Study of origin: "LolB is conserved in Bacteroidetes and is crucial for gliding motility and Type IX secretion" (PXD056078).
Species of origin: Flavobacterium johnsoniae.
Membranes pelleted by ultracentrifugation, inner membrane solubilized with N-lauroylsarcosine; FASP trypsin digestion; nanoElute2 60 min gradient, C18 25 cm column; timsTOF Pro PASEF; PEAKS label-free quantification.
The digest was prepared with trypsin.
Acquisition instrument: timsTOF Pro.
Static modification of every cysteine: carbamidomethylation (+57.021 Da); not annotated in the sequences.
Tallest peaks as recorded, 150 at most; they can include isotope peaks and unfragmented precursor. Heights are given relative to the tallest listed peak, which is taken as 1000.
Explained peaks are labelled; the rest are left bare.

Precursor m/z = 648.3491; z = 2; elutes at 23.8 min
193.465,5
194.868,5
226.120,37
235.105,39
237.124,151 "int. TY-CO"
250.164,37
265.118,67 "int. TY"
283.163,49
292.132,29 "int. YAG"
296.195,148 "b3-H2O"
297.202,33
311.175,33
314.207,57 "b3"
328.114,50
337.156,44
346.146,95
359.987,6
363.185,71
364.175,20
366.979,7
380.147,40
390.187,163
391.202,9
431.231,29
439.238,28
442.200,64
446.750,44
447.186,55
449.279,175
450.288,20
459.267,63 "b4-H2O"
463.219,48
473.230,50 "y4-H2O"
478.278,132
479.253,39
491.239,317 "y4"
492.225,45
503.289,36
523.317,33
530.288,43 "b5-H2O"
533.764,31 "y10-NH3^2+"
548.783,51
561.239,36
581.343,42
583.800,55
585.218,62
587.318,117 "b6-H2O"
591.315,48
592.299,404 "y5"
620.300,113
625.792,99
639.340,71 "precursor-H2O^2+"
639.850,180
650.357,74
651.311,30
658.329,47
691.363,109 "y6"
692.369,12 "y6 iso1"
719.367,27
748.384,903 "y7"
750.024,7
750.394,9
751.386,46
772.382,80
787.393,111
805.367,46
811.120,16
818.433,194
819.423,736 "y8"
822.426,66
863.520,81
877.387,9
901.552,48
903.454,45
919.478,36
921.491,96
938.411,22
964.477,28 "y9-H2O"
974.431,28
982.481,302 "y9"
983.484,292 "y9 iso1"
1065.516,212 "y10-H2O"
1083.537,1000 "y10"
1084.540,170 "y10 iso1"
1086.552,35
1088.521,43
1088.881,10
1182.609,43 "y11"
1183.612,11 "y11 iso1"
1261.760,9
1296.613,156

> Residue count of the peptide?
12 amino acid residues.

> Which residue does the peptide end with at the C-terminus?
It is lysine (K).

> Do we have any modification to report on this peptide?
None to report.

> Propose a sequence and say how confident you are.
1. LVTYAGVTTENK, probability 99%